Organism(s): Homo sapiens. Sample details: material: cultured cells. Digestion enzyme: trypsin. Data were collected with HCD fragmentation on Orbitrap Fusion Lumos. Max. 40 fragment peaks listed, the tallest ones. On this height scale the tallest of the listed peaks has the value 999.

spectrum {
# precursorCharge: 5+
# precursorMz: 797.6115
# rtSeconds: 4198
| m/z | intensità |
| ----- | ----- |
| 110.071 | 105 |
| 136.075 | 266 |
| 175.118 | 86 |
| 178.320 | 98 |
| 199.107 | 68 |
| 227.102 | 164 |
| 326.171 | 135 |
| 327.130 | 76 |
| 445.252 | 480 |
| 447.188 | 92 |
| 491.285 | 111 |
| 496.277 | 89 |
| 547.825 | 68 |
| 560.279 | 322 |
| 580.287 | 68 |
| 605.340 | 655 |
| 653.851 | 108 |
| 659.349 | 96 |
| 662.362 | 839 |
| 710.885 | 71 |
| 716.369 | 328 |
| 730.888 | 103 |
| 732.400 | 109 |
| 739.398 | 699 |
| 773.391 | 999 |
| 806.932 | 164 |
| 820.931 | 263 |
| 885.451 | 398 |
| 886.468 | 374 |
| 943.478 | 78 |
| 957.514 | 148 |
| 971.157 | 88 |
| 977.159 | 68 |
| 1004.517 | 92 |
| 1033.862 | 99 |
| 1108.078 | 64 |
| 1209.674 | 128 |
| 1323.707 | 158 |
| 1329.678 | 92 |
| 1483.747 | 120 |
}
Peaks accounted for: 110.071 [Imm-H], 136.075 [Imm-Y], 175.118 [y1+], 199.107 [internal-EP-CO], 227.102 [internal-EP], 326.171 [internal-PEV], 327.130 [internal-DNP], 445.252 [y4+], 447.188 [internal-PGYE], 491.285 [b4++], 496.277 [internal-PEVVA], 547.825 [b5++], 560.279 [y5+], 605.340 [b6++], 653.851 [b7-NH3++], 659.349 [y6+], 662.362 [b7++], 710.885 [b8++], 716.369 [y7+], 730.888 [b9-NH3++], 739.398 [b9++], 773.391 [y8+], 820.931 [b10++], 885.451 [b11++], 886.468 [y9+], 957.514 [y10+], 1108.078 [y23++], 1209.674 [b6+], 1323.707 [b7+], 1329.678 [y14+], 1483.747 [y16+]
Candidates, best first:
1) [+229.1629]-K[+229.1629]C[+57.0215]FSIDNPGYEPEVVAVHPGGDTVAIGGVDGNVR - 0.99
Molecular formula: C169[13C]8H277N45[15N]2O55S; Intensity explained: 90%; Bonds covered: 18 of 33; Protein's organism: Homo sapiens; Neutral mass: 3983.021 Da